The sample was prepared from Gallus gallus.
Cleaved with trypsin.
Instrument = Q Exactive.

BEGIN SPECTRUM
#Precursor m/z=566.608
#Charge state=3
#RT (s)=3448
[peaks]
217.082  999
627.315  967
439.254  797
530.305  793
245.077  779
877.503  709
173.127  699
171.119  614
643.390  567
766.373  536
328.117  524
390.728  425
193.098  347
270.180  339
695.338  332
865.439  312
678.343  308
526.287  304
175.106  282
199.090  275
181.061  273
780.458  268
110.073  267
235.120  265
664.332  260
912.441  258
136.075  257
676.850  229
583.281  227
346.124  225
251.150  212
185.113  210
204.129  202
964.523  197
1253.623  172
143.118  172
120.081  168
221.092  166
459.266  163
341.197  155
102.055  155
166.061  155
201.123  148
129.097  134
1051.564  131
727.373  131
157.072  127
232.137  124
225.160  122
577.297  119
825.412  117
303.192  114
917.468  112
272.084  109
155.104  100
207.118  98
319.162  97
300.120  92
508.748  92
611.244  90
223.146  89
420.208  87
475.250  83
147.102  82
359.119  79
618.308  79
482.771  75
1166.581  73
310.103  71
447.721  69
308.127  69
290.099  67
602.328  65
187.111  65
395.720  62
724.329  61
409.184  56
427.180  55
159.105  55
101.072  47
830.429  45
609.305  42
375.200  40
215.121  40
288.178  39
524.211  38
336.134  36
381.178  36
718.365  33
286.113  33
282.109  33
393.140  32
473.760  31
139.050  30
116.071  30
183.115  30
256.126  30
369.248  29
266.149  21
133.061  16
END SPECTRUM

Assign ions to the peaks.
102.06 (immonium E); 110.07 (immonium H); 173.13 (internal TV-CO); 183.12 (internal TV-H2O); 201.12 (internal TV); 217.08 (a2); 232.14 (y2); 235.12 (internal PH); 245.08 (b2); 251.15 (internal HI); 290.10 (internal SDS); 328.12 (b3-H2O); 346.12 (b3); 390.73 (y7^2); 409.18 (internal SSPH); 427.18 (b4-H2O); 439.25 (y8^2); 459.27 (y4); 473.76 (y9-H2O^2); 482.77 (y9^2); 526.29 (y10^2); 530.31 (y5); 618.31 (y12-H2O^2); 627.32 (y12^2); 643.39 (y6); 676.85 (y13^2); 718.37 (y14-H2O^2); 727.37 (y14^2); 877.50 (y8); 1051.56 (y10); 1253.62 (y12)

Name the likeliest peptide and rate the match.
{"DETVSDSSPHIANIGR": "99%"}
Probable co-eluting peptide: GYSFTTTAER/2 at m/z 566.77, with 221.09 (b2); 308.13 (b3); 375.20 (y3); 577.30 (y5); 678.34 (y6); 825.41 (y7); 912.44 (y8)